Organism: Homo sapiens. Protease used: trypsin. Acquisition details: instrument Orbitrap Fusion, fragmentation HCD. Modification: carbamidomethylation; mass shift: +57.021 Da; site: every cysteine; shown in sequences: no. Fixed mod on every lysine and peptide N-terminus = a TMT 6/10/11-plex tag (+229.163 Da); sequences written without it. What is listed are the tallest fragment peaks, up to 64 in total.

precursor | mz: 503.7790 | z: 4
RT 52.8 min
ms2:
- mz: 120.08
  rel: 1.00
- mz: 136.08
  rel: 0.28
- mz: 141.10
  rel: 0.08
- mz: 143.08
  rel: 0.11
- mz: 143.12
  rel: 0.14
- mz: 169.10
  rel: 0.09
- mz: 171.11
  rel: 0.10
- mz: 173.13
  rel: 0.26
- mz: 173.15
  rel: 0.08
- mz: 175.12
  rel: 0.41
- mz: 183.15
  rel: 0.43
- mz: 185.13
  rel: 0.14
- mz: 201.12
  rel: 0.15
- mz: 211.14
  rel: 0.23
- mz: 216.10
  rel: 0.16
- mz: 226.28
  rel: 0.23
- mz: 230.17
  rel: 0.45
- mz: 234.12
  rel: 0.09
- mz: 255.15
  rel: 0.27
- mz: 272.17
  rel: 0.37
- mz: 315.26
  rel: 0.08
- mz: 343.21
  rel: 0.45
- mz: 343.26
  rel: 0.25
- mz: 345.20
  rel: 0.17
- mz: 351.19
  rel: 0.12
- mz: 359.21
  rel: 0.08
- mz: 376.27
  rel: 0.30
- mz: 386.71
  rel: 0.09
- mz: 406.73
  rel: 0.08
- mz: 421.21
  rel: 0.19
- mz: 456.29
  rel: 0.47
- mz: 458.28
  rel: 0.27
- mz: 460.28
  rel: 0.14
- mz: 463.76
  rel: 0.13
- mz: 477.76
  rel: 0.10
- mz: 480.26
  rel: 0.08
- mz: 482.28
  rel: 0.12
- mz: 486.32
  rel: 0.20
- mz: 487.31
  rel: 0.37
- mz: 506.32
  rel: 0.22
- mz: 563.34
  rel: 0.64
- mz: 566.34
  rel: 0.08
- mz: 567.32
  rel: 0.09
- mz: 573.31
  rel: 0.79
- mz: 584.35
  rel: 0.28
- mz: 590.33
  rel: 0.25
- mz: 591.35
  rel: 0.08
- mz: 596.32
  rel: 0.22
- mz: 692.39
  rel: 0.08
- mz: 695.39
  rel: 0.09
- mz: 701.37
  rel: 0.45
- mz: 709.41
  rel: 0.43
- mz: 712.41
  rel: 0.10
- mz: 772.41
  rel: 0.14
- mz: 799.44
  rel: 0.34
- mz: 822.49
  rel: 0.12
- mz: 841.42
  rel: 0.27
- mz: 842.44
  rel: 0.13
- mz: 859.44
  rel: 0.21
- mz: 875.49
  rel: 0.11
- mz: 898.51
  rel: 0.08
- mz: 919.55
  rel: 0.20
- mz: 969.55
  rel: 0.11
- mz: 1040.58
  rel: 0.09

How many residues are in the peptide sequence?
Residues: 17.

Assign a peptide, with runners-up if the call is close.
* DLDQASLAAVSQQLAPR | high

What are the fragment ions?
[(175.12, "y1"), (272.17, "y2"), (343.21, "y3"), (456.29, "y4"), (584.35, "y5"), (712.41, "y6"), (799.44, "y7"), (898.51, "y8"), (969.55, "y9"), (1040.58, "y10"), (345.20, "b1"), (458.28, "b2"), (573.31, "b3"), (701.37, "b4"), (772.41, "b5"), (859.44, "b6"), (255.15, "y2-NH3"), (567.32, "y5-NH3"), (695.39, "y6-NH3"), (841.42, "b6-H2O"), (230.17, "intact tag")]